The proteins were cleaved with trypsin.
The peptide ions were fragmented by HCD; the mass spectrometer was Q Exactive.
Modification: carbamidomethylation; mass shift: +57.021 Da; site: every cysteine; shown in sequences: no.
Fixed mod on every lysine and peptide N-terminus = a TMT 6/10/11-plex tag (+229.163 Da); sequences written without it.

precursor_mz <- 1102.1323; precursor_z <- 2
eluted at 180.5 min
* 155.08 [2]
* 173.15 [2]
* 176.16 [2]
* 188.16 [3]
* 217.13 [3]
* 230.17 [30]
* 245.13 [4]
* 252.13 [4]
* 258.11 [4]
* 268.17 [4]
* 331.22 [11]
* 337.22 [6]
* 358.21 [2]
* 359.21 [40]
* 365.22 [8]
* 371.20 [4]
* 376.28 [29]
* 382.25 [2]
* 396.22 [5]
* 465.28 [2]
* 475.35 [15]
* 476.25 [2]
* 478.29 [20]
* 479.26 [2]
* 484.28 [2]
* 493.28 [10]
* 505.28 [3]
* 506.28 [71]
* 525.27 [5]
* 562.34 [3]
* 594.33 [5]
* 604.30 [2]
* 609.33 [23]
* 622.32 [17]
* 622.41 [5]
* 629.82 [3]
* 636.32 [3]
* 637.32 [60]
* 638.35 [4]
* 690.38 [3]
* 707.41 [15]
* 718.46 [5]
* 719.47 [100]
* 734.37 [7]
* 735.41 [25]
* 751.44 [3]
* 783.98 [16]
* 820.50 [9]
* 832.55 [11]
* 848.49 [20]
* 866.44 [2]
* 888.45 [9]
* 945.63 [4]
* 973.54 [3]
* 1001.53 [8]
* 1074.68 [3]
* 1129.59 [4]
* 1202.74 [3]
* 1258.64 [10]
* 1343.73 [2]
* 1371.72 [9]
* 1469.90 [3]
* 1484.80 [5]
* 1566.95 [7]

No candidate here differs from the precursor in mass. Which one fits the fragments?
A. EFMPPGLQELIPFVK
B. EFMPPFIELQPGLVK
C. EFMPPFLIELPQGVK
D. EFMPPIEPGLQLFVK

A.

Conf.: firm
Peak labels: [(155.08, "internal PG"), (217.13, "internal PF-CO"), (230.17, "intact tag"), (245.13, "internal PF"), (252.13, "internal PPG"), (258.11, "internal QE"), (268.17, "internal PGL"), (331.22, "a1"), (358.21, "internal IPF"), (359.21, "b1"), (365.22, "internal PPGL"), (371.20, "internal LQE"), (376.28, "y1"), (396.22, "internal PGLQ"), (475.35, "y2"), (478.29, "a2"), (484.28, "internal LQEL"), (493.28, "internal PPGLQ"), (506.28, "b2"), (525.27, "internal PGLQE"), (609.33, "a3"), (622.32, "internal PPGLQE"), (622.41, "y3"), (637.32, "b3"), (638.35, "internal PGLQEL"), (719.47, "y4"), (734.37, "b4"), (783.98, "y12(2+)"), (832.55, "y5"), (888.45, "b6"), (945.63, "y6"), (973.54, "a7"), (1001.53, "b7"), (1074.68, "y7"), (1129.59, "b8"), (1202.74, "y8"), (1258.64, "b9"), (1343.73, "a10"), (1371.72, "b10"), (1469.90, "y11"), (1484.80, "b11"), (1566.95, "y12")]